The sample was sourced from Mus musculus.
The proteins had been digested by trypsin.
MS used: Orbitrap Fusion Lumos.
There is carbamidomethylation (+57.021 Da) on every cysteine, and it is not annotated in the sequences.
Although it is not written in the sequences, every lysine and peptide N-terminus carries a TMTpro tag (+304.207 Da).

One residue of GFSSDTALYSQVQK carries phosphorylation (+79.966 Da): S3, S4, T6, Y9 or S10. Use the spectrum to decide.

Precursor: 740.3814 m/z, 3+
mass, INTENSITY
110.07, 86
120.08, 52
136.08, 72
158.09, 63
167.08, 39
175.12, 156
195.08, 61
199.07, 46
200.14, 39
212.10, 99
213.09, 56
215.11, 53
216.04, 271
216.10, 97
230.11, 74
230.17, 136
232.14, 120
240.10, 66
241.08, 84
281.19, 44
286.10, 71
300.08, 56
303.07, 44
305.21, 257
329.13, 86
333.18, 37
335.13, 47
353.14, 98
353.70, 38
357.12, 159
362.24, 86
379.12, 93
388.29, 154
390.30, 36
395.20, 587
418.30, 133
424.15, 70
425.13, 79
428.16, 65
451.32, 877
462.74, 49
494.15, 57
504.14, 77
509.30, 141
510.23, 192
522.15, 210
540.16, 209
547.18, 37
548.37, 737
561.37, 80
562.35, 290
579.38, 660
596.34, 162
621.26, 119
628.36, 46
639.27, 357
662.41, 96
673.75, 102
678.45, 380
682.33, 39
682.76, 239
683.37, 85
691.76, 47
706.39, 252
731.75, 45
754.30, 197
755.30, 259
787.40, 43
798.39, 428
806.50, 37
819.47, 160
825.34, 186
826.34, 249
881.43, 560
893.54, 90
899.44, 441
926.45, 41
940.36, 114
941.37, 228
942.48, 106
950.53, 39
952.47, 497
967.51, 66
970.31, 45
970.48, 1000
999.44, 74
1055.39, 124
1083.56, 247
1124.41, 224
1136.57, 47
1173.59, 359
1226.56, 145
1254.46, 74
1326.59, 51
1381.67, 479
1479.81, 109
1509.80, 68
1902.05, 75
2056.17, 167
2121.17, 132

The modification is on Y9: GFSSDTALY(ph)SQVQK. The evidence from y5 at 893.54 and b9 at 1326.59 fits Y9 and not S10. Localization to Y9 is in line with b6 at 899.44, b7 at 970.48 and b8 at 1083.56; localization to T6 is not. The evidence from b5 at 798.39, b6 at 899.44 and b7 at 970.48 fits Y9 and not S4.

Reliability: confident
Ion assignments: y1 (451.32), y2 (579.38), y3 (678.45), y4 (806.50), y5 (893.54), y6 (1136.57), b1 (362.24), b2 (509.30), b3 (596.34), b4 (683.37), b5 (798.39), b6 (899.44), b7 (970.48), b8 (1083.56), b9 (1326.59), y2-H2O (561.37), y2-NH3 (562.35), b6-H2O (881.43), b7-H2O (952.47), a7 (942.48), int ALY(ph) (428.16), Imm-F (120.08), Imm-Y (136.08), Imm-Y(ph) (216.04), whole tag (305.21)